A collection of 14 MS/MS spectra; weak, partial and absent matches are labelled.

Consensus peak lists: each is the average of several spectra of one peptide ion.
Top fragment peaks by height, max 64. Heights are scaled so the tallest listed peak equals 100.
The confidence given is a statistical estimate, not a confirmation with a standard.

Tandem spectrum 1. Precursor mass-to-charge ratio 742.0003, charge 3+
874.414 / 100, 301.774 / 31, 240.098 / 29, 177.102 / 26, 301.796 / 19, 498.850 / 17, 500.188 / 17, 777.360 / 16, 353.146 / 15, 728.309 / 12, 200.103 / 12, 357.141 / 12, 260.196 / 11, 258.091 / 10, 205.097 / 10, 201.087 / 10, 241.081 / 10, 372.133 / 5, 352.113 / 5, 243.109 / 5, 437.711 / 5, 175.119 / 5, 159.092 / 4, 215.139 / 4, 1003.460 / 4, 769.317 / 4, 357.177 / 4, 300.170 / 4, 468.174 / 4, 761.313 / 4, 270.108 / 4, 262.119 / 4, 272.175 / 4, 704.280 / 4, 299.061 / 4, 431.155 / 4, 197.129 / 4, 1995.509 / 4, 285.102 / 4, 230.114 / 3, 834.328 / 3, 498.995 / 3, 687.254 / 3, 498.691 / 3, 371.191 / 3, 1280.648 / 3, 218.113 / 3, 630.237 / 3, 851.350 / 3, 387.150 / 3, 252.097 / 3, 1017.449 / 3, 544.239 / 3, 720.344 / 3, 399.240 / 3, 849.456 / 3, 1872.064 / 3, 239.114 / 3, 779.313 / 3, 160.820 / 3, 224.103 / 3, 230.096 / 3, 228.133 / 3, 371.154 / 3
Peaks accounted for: 260.20 [y2 +IK], 720.34 [y6], 777.36 [y7 +G], 874.41 [y8 +P], 437.71 [y8^2+], 1003.46 [y9 +E], 205.10 [b2 +GF], 704.28 [b6], 851.35 [b7 +F], 687.25 [b6-NH3], 834.33 [b7-NH3], 177.10 [a2], 357.14 [internal PGSD], 371.15 [internal EPGS], 371.19 [internal LEQ], 372.13 [internal PC[+57.0215]N], 387.15 [internal EQE], 500.19 [internal PC[+57.0215]NQ]
Best candidate: GFPC[+57.0215]NQFLEQEPGSDEEIK - 0.90
Chemical formula: C96H142N24O35S | Share of listed intensity explained: 44% | Backbone bonds with an ion: 8 of 18 | Order not shown by the fragments: G1-F2, P3-Q6, L8-Q10, S14-E17, I18-K19

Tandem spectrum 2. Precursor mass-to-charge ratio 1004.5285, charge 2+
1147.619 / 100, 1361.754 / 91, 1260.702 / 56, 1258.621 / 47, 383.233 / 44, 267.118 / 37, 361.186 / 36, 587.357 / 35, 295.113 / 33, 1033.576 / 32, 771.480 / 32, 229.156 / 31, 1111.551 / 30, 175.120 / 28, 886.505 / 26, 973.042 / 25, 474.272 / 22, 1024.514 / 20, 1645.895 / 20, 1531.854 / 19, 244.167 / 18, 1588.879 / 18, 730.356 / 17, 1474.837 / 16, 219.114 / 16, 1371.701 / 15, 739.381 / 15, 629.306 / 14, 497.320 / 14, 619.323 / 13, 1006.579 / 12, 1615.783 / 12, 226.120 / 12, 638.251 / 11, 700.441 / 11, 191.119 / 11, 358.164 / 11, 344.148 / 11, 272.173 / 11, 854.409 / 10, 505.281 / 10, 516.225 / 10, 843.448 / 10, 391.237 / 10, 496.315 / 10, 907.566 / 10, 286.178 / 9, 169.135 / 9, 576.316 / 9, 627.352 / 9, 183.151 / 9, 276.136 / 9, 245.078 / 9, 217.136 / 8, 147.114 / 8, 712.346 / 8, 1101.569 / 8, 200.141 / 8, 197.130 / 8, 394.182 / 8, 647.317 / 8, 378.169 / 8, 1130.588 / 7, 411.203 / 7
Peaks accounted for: 175.12 [y1 +R], 361.19 [y3 +GE], 474.27 [y4 +L], 587.36 [y5 +L], 700.44 [y6 +I], 771.48 [y7 +A], 886.51 [y8 +D], 1033.58 [y9 +F], 1147.62 [y10 +N], 1260.70 [y11 +I], 1361.75 [y12 +T], 1474.84 [y13 +L], 1531.85 [y14 +G], 1588.88 [y15 +G], 1645.90 [y16 +G], 219.11 [b2 +FA], 276.14 [b3 +G], 647.32 [b8], 1130.59 [y10-NH3], 516.23 [b7-H2O], 629.31 [b8-H2O], 730.36 [b9-H2O], 843.45 [b10-H2O], 191.12 [a2], 619.32 [a8]
Best candidate: FAGSGGGLTINFDAILLGER - 0.99
Chemical formula: C90H142N24O28 | Share of listed intensity explained: 53% | Backbone bonds with an ion: 17 of 19 | Order not shown by the fragments: F1-A2, G18-E19

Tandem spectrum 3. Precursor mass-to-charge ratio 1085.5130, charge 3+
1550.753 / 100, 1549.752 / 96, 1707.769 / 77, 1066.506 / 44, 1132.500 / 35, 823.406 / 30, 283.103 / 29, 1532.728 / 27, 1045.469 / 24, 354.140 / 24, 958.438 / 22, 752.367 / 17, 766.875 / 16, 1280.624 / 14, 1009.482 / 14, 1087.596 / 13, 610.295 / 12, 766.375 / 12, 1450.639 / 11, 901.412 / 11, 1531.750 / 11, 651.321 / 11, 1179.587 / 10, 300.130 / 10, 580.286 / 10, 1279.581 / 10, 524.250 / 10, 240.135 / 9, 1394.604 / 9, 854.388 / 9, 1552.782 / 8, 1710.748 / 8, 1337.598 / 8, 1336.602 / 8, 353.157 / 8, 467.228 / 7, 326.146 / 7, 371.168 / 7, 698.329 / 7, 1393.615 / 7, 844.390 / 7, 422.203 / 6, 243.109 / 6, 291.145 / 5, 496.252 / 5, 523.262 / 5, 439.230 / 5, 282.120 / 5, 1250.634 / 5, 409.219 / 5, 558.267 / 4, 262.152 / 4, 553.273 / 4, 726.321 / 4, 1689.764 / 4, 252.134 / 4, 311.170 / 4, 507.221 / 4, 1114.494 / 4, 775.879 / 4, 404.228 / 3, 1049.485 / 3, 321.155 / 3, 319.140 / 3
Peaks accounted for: 262.15 [y2 +SR], 409.22 [y3 +F], 496.25 [y4 +S], 553.27 [y5 +G], 610.30 [y6 +G], 844.39 [y8 +FS], 901.41 [y9 +G], 958.44 [y10 +G], 1132.50 [y12 +SS], 1279.58 [y13 +F], 1336.60 [y14 +G], 1393.62 [y15 +G], 1450.64 [y16 +G], 1707.77 [y19 +GSL], 854.39 [y19^2+], 1066.51 [y35^3+], 1045.47 [b12], 1114.49 [y12-H2O], 1689.76 [y19-H2O], 319.14 [internal GGGF], 1337.60 [y14 iso1], 1394.60 [y15 iso1]
Best candidate: GC[+57.0215]GGGGGVSSLRISSSKGSLGGGFSSGGFSGGSFSR - 0.90
Chemical formula: C134H212N44O49S | Share of listed intensity explained: 35% | Backbone bonds with an ion: 16 of 35 | Order not shown by the fragments: C2-R12, I13-K17, G18-L20, F29-S30, S35-R36

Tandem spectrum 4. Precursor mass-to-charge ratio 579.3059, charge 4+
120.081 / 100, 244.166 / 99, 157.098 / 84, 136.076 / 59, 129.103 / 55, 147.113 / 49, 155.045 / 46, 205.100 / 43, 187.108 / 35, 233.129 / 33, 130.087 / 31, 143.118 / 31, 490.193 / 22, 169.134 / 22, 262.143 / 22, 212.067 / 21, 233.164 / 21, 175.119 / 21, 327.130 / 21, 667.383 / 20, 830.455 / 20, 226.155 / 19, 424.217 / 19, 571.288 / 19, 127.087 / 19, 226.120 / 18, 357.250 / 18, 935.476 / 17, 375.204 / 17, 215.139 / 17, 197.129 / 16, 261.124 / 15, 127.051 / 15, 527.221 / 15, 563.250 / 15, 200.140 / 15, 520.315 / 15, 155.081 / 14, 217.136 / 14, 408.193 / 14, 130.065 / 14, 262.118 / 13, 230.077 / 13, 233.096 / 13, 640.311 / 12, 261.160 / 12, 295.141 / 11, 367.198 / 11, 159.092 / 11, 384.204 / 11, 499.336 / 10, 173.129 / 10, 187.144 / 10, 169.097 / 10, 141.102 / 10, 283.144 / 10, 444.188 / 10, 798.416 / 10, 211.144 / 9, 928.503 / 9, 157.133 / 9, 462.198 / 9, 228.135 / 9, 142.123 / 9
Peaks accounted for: 147.11 [y1 +K], 244.17 [y2 +P], 357.25 [y3 +L], 520.32 [y4 +Y], 667.38 [y5 +F], 129.10 [y1-H2O], 130.09 [y1-NH3], 226.16 [y2-H2O], 408.19 [internal PYF], 120.08 [Imm-F], 136.08 [Imm-Y]
Best candidate: FHNYQALLAKGSGPYFYLPK - 0.90
Chemical formula: C113H160N26O27 | Share of listed intensity explained: 34% | Backbone bonds with an ion: 5 of 19 | Order not shown by the fragments: F1-Y15

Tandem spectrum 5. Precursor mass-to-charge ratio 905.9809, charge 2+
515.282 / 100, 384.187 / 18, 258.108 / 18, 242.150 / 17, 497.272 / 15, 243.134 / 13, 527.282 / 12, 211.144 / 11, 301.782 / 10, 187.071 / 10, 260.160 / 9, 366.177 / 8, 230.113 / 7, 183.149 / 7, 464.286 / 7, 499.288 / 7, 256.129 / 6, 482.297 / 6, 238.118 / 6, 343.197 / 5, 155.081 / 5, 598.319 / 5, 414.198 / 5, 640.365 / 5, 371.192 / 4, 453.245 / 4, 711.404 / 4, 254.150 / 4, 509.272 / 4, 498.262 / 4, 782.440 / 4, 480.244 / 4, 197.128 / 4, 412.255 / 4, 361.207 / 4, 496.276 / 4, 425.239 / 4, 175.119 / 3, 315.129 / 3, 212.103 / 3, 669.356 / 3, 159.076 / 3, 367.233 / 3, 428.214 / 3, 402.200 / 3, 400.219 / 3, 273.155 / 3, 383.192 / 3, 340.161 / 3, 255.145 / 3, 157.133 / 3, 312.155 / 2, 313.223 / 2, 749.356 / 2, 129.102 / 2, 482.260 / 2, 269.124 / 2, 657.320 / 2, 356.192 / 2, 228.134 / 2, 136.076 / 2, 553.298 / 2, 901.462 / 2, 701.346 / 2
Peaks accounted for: 260.16 [y2 +QL], 361.21 [y3 +T], 515.28 [y5 +PG], 701.35 [y7 +GE], 901.46 [y9 +SI], 187.07 [b2 +GE], 258.11 [b3 +A], 371.19 [b4 +I], 428.21 [b5 +G], 527.28 [b6 +V], 640.37 [b7 +I], 711.40 [b8 +A], 782.44 [b9 +A], 242.15 [y2-H2O], 243.13 [y2-NH3], 343.20 [y3-H2O], 400.22 [y4-H2O], 497.27 [y5-H2O], 509.27 [b6-H2O], 159.08 [a2], 230.11 [a3], 499.29 [a6], 155.08 [internal PG], 238.12 [internal PGT-H2O], 256.13 [internal PGT], 384.19 [internal PGTQ]
Best candidate: GEAIGVIAAQSIGEPGTQL - 0.99
Chemical formula: C78H131N21O28 | Share of listed intensity explained: 66% | Backbone bonds with an ion: 13 of 18 | Order not shown by the fragments: G1-E2, S11-I12, G13-E14, P15-G16, Q18-L19

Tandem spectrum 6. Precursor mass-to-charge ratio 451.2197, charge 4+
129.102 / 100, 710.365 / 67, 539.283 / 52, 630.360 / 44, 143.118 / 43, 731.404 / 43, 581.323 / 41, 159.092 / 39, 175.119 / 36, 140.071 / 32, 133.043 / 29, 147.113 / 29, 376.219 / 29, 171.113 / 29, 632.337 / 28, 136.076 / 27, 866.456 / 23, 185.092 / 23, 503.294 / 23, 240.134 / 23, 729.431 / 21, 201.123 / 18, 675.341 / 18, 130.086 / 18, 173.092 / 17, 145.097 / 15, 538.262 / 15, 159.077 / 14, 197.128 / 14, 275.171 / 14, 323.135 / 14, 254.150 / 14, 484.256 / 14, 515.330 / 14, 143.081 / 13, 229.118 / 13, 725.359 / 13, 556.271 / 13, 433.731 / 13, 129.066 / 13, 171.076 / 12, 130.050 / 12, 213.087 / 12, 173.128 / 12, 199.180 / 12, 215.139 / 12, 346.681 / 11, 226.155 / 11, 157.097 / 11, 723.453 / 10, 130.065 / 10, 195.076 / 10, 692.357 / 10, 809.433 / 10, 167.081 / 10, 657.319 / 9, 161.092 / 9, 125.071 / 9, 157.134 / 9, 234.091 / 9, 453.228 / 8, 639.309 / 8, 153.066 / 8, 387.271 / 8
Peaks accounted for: 147.11 [y1 +K], 581.32 [y4 +MFR], 710.37 [y5 +E], 809.43 [y6 +V], 866.46 [y7 +G], 433.73 [y7^2+], 484.26 [y8^2+ +T], 129.10 [y1-H2O], 130.09 [y1-NH3], 692.36 [y5-H2O], 346.68 [y5-H2O^2+], 213.09 [b2-H2O], 556.27 [b5-H2O], 657.32 [b6-H2O], 133.04 [Imm-C(cam)]
Best candidate: ETQKSTC[+57.0215]TGVEMFRK - 0.99
Chemical formula: C74H124N22O26S2 | Share of listed intensity explained: 31% | Backbone bonds with an ion: 6 of 14 | Order not shown by the fragments: E1-C7, M12-R14

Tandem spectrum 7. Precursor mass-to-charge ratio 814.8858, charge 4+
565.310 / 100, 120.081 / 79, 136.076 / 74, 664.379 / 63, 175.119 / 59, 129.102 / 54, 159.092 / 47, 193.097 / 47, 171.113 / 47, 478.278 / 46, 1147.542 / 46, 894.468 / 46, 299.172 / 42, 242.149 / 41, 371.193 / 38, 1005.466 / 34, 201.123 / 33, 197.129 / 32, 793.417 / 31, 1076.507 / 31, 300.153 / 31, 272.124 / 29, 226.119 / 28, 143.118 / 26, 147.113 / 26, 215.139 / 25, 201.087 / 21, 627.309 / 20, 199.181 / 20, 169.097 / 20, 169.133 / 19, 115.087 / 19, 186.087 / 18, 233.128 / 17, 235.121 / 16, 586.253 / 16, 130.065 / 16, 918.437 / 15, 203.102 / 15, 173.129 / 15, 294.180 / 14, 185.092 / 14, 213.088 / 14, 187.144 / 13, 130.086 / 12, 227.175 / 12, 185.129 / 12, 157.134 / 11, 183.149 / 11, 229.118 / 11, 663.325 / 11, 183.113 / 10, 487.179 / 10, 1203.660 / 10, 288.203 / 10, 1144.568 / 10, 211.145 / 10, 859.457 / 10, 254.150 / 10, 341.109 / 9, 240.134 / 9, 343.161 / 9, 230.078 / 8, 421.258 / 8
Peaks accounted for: 175.12 [y1 +R], 421.26 [y3 +FV], 478.28 [y4 +G], 565.31 [y5 +S], 664.38 [y6 +V], 793.42 [y7 +E], 894.47 [y8 +T], 230.08 [b3 +GDG], 487.18 [b5 +EQ], 586.25 [b6 +V], 341.11 [b4-H2O], 186.09 [internal AGG], 299.17 [internal QVA], 663.33 [internal PHTMPV], 120.08 [Imm-F], 159.09 [Imm-W]
Best candidate: GDGEQVAGGETVAN[+0.9840]WDPHTMPVITEVSGFVR - 0.90
Chemical formula: C141H214N38O49S | Share of listed intensity explained: 36% | Backbone bonds with an ion: 10 of 30 | Order not shown by the fragments: G1-G3, E4-Q5, A7-I23, F29-V30

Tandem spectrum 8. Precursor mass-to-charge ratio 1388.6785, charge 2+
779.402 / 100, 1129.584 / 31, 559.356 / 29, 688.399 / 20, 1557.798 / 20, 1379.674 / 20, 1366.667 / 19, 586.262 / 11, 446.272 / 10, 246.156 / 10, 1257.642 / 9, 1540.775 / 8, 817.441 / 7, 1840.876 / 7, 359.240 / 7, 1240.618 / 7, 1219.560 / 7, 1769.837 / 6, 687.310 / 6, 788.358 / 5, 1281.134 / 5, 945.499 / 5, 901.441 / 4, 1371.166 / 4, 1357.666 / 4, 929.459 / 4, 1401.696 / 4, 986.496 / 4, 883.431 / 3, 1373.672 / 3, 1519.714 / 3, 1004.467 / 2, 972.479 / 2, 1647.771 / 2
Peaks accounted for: 246.16 [y2 +AR], 359.24 [y3 +I], 446.27 [y4 +S], 559.36 [y5 +L], 688.40 [y6 +E], 817.44 [y7 +E], 945.50 [y8 +Q], 1129.58 [y10 +PS], 1257.64 [y11 +Q], 1557.80 [y14 +GSR], 779.40 [y14^2+], 929.46 [y18^2+], 1281.13 [y25^2+], 1219.56 [b14], 1519.71 [b17 +GSR], 1647.77 [b18 +Q], 1240.62 [y11-NH3], 1540.78 [y14-NH3], 1769.84 [y17-NH3], 1840.88 [y18-NH3], 586.26 [b7-H2O], 687.31 [b8-H2O], 788.36 [b9-H2O], 901.44 [b10-H2O], 972.48 [b11-H2O], 1379.67 [precursor-H2O^2+]
Best candidate: GGTPYGATTIAGGDGSRQPSQEELSIAR - 0.90
Chemical formula: C115H186N36O44 | Share of listed intensity explained: 89% | Backbone bonds with an ion: 12 of 27 | Order not shown by the fragments: G1-T3, P4-I10, A11-D14, G15-R17, P19-S20, A27-R28

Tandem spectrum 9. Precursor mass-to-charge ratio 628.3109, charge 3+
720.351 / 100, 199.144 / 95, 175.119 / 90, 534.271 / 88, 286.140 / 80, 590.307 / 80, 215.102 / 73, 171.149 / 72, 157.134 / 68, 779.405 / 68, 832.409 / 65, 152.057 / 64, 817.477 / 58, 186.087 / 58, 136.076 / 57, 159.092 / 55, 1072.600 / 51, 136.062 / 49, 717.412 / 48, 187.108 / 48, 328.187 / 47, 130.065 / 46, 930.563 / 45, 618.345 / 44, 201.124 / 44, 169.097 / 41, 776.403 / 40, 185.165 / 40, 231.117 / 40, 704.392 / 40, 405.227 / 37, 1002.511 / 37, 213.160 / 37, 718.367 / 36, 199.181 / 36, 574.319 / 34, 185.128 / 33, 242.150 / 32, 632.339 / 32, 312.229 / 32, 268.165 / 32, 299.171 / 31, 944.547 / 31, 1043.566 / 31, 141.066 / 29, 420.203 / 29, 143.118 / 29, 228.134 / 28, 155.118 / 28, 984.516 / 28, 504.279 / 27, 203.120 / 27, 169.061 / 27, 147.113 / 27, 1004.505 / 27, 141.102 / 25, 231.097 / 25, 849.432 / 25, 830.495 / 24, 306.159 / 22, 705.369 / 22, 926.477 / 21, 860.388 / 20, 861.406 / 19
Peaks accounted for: 175.12 [y1 +R], 504.28 [y4 +DTI], 632.34 [y5 +Q], 779.41 [y6 +F], 926.48 [y7 +F], 286.14 [b3 +GDI]
Best candidate: GDIIIDGGN[+0.9840]TFFQDTIR - 0.90
Chemical formula: C83H127N21O29 | Share of listed intensity explained: 11% | Backbone bonds with an ion: 6 of 16 | Order not shown by the fragments: G1-I3, I4-T10, D14-I16

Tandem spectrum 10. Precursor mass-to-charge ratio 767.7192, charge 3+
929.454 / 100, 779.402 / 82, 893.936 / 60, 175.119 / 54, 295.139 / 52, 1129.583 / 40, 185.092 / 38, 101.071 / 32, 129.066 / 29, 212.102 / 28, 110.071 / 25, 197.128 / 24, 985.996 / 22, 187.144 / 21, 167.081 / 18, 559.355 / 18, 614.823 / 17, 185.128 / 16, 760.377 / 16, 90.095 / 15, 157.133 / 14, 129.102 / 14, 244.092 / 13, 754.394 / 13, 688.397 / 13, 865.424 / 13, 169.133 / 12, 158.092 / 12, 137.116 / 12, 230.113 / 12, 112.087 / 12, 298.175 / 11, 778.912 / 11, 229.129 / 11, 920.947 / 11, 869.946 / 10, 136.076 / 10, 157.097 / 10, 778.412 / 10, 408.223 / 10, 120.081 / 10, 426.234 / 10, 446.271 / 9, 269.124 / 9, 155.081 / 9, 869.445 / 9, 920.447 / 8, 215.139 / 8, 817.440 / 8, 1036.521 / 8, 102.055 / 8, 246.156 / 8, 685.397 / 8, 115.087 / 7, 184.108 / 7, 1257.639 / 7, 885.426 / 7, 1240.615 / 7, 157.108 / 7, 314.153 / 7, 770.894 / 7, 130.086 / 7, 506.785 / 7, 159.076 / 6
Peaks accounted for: 175.12 [y1 +R], 246.16 [y2 +A], 446.27 [y4 +SI], 559.36 [y5 +L], 688.40 [y6 +E], 817.44 [y7 +E], 1129.58 [y10 +PSQ], 1257.64 [y11 +Q], 779.40 [y14^2+ +GSR], 865.42 [y16^2+ +GD], 893.94 [y17^2+ +G], 929.45 [y18^2+ +A], 986.00 [y19^2+ +I], 1036.52 [y20^2+ +T], 129.07 [b2 +GA], 230.11 [b3 +T], 157.11 [y1-H2O], 158.09 [y1-NH3], 229.13 [y2-NH3], 1240.62 [y11-NH3], 770.89 [y14-NH3^2+], 885.43 [y17-NH3^2+], 920.45 [y18-H2O^2+], 920.95 [y18-NH3^2+], 212.10 [b3-H2O], 426.23 [b5-H2O], 101.07 [a2], 157.10 [internal PS-CO], 157.13 [internal IA-CO], 167.08 [internal PS-H2O], 185.09 [internal PS], 185.13 [internal IA], 187.14 [internal TI-CO], 197.13 [internal TI-H2O], 215.14 [internal TI], 102.06 [Imm-E], 112.09 [Imm-R-NH3]
Best candidate: GATTIAGGDGSRQPSQEELSIAR - 0.99
Chemical formula: C93H157N31O37 | Share of listed intensity explained: 70% | Backbone bonds with an ion: 15 of 22 | Order not shown by the fragments: G1-A2, G8-D9, G10-R12, P14-Q16, S20-I21

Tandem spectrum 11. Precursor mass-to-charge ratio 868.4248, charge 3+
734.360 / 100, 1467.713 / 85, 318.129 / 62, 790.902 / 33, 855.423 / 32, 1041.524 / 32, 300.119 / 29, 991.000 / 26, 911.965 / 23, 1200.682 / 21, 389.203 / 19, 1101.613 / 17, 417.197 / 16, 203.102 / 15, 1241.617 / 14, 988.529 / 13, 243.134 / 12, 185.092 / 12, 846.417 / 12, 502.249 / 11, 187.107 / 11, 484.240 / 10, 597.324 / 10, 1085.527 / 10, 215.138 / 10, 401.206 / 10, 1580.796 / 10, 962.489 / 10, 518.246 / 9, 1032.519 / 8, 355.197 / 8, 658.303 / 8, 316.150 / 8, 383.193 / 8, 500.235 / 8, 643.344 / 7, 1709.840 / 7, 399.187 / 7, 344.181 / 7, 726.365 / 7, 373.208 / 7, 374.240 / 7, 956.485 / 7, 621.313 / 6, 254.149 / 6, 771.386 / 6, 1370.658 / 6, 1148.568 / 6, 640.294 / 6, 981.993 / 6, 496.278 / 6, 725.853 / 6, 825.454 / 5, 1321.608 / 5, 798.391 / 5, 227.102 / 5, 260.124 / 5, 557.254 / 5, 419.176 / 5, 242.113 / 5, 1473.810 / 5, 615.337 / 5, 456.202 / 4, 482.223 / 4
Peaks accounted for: 798.39 [b6], 187.11 [y2-NH3], 846.42 [y16-NH3^2+]
Best candidate: FRPSYFPFTEPSAEVDVMGKNGK - 0.60

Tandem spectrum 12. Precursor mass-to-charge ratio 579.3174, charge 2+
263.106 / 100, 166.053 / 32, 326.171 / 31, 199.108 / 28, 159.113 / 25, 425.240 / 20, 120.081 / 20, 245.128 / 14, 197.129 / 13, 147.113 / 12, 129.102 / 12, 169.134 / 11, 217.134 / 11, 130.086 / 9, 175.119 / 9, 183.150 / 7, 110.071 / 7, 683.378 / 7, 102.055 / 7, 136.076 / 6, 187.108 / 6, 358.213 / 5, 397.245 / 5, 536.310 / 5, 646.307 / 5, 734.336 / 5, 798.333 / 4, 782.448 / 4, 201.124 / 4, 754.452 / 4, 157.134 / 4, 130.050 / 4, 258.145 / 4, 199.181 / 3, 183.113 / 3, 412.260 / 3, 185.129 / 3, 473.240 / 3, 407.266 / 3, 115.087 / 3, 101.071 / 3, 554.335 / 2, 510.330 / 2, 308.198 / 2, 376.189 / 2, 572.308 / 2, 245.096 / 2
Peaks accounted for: 166.05 [y1 +M[+15.9949]], 263.11 [y2 +P], 376.19 [y3 +I], 245.13 [b2 +FP], 358.21 [b3 +L], 554.34 [b5 +PV], 683.38 [b6 +E], 782.45 [b7 +V], 199.11 [y2-CH4SO], 245.10 [y2-H2O], 217.13 [a2], 754.45 [a7], 169.13 [internal PV-CO], 197.13 [internal PV], 308.20 [internal PLP], 326.17 [internal PVE], 407.27 [internal PLPV], 425.24 [internal PVEV], 536.31 [internal PLPVE], 102.06 [Imm-E], 120.08 [Imm-F]
Best candidate: FPLPVEVIPM[+15.9949] - 0.99
Chemical formula: C56H88N10O14S | Share of listed intensity explained: 68% | Backbone bonds with an ion: 7 of 9 | Order not shown by the fragments: F1-P2, P4-V5

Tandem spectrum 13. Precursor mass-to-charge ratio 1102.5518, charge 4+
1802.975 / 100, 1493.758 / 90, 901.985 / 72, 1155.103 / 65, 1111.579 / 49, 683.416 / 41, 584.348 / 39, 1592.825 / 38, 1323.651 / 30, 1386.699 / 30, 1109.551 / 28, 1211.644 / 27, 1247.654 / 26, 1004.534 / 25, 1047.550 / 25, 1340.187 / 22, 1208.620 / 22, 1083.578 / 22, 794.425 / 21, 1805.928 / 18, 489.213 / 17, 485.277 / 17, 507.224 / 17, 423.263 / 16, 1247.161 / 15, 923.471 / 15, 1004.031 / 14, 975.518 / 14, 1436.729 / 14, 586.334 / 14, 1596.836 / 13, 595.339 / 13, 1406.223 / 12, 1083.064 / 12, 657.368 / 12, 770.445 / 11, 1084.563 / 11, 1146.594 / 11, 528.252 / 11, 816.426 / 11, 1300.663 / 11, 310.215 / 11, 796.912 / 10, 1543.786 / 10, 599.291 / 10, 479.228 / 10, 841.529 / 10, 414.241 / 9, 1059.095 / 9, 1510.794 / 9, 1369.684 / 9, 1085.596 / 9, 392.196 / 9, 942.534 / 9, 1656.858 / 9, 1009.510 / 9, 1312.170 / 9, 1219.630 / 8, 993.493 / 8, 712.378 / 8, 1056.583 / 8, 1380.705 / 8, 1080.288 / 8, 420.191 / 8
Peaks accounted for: 423.26 [y3 +YLK], 586.33 [y4 +Y], 657.37 [y5 +A], 794.43 [y6 +H], 923.47 [y7 +E], 1109.55 [y8 +W], 1208.62 [y9 +V], 1323.65 [y10 +D], 1436.73 [y11 +L], 1493.76 [y12 +G], 1592.83 [y13 +V], 796.91 [y13^2+], 1802.98 [y15 +PI], 901.99 [y15^2+], 975.52 [y16^2+ +F], 1004.03 [y17^2+ +G], 1047.55 [y18^2+ +S], 1083.06 [y19^2+ +A], 1111.58 [y20^2+ +G], 1155.10 [y21^2+ +S], 1211.64 [y22^2+ +I], 1247.16 [y23^2+ +A], 1340.19 [y25^2+ +GE], 1510.79 [y28^2+ +PLM], 1369.68 [y39^3+], 414.24 [b4], 485.28 [b5 +A], 584.35 [b6 +V], 683.42 [b7 +V], 770.45 [b8 +S], 942.53 [b10 +TA], 1300.66 [b13 +N[+0.9840]QD], 993.49 [b20^2+], 1146.59 [y21-NH3^2+], 310.22 [internal PIV], 528.25 [internal PLMGE], 599.29 [internal PLMGEA], 1004.53 [y17^2+ iso1], 1083.58 [y19^2+ iso1], 1247.65 [y23^2+ iso1]
Best candidate: GDKLAVVSTAN[+0.9840]QDSPLMGEAISGASGFPIVGLDVWEHAYYLK - 0.98
Chemical formula: C199H304N48O63S | Share of listed intensity explained: 79% | Backbone bonds with an ion: 30 of 41 | Order not shown by the fragments: G1-K3, T9-A10, N11-D13, P15-M17, G18-E19, P28-I29, Y40-K42

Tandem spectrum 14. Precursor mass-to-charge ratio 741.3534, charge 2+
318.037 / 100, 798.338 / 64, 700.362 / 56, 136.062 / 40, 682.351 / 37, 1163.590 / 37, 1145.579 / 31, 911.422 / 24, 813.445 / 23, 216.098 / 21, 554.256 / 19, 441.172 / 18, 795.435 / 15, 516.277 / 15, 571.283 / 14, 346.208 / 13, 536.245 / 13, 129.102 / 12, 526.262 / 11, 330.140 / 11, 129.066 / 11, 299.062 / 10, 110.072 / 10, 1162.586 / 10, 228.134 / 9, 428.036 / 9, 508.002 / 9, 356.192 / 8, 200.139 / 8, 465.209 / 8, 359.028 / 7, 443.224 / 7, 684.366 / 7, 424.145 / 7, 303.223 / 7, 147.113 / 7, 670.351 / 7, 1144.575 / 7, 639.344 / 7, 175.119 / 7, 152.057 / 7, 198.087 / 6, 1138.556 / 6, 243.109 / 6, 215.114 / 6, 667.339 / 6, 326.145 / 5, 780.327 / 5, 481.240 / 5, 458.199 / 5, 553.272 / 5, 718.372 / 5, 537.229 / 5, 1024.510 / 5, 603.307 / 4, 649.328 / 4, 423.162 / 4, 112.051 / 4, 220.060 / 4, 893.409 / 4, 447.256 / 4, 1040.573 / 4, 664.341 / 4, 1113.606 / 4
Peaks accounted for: 147.11 [y1 +K], 346.21 [y4 +GAA], 447.26 [y5 +T], 798.34 [y8 +PSS[+79.9663]], 911.42 [y9 +I], 1024.51 [y10 +I], 1138.56 [y11 +N], 129.07 [b2 +GA], 216.10 [b3 +S], 458.20 [b5 +QN], 571.28 [b6 +I], 684.37 [b7 +I], 129.10 [y1-H2O], 200.14 [y2-H2O], 516.28 [y6-H3PO4], 603.31 [y7-H3PO4], 700.36 [y8-H3PO4], 780.33 [y8-H2O], 813.45 [y9-H3PO4], 893.41 [y9-H2O], 1040.57 [y11-H3PO4], 198.09 [b3-H2O], 326.15 [b4-H2O], 441.17 [b5-NH3], 553.27 [b6-H2O], 554.26 [b6-NH3], 667.34 [b7-NH3], 215.11 [internal QN-CO], 228.13 [internal NI], 243.11 [internal QN], 330.14 [internal SQN], 356.19 [internal QNI], 443.22 [internal SQNI]
Best candidate: GASQNIIPSS[+79.9663]TGAAK - 0.80 or GASQNIIPS[+79.9663]STGAAK - 0.10 or GASQNIIPSST[+79.9663]GAAK - 0.05

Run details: The sample comes from Escherichia coli. Dissociation method: HCD.